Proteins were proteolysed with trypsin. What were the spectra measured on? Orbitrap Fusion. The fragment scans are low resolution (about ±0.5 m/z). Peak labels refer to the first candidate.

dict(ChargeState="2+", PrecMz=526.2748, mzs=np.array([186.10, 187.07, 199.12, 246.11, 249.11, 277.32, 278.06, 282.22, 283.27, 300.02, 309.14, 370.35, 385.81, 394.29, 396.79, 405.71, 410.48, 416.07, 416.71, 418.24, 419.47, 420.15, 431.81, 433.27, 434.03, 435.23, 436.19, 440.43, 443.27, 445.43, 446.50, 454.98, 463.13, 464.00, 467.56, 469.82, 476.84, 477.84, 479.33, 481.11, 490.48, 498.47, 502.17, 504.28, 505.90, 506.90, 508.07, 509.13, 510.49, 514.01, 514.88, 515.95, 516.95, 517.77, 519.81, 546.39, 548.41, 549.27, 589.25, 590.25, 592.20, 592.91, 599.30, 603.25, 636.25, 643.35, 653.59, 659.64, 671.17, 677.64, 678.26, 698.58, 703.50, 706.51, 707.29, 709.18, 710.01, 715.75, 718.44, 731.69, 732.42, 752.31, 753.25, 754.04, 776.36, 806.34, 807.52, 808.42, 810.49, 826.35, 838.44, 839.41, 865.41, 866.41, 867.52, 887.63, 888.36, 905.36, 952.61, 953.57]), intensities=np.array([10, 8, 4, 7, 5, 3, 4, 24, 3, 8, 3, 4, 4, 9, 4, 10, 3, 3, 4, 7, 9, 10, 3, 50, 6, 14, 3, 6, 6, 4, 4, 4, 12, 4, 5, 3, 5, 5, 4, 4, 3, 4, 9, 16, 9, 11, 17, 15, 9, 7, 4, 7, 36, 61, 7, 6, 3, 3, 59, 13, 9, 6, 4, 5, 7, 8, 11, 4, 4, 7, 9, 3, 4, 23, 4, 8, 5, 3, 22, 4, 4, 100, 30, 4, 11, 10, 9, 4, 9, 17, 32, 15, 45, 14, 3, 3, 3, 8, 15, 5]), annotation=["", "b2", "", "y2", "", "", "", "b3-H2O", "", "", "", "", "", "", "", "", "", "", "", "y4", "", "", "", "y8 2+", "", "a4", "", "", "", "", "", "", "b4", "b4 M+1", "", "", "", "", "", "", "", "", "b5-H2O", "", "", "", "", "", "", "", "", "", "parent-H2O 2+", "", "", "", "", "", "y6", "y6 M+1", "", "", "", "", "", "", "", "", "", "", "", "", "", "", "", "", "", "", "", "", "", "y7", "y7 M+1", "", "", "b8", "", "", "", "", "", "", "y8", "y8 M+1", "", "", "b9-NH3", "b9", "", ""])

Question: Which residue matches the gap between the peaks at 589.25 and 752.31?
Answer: The residue mass of tyrosine (Y) is 163.06, which matches the gap of 163.06.

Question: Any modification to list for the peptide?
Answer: Modifications to report: none.

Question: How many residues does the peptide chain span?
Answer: The peptide is 10 residues long.

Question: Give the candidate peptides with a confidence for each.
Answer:
- VSIYGNGDVK: 0.99